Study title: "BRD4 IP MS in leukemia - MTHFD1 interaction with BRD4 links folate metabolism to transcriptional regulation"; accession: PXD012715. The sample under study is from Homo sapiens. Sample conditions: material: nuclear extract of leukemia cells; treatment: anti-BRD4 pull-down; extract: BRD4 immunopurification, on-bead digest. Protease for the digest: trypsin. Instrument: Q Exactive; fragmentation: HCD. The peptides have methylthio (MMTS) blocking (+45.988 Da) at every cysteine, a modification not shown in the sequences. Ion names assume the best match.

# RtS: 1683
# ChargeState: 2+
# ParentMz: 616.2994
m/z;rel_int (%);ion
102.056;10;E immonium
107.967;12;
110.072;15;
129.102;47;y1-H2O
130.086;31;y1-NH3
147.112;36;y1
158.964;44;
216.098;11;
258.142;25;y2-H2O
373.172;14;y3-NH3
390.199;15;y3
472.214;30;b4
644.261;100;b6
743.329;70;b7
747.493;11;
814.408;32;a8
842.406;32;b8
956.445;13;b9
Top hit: READGDVVNEK
Chance of being right: 0.99
PTMs: none
Theoretical neutral mass: 1230.5840 Da
Mass error: +0.2 ppm
Explained intensity: 83%
Protein match: Arginine/serine-rich protein PNISR (PNISR, Q8TF01)
Residues: 472-482
Organism: Homo sapiens
Observed mass: 1230.584 Da
Peptide ends: one end was not made by the enzyme
Residues the ladder does not order: R1-D4, G5-D6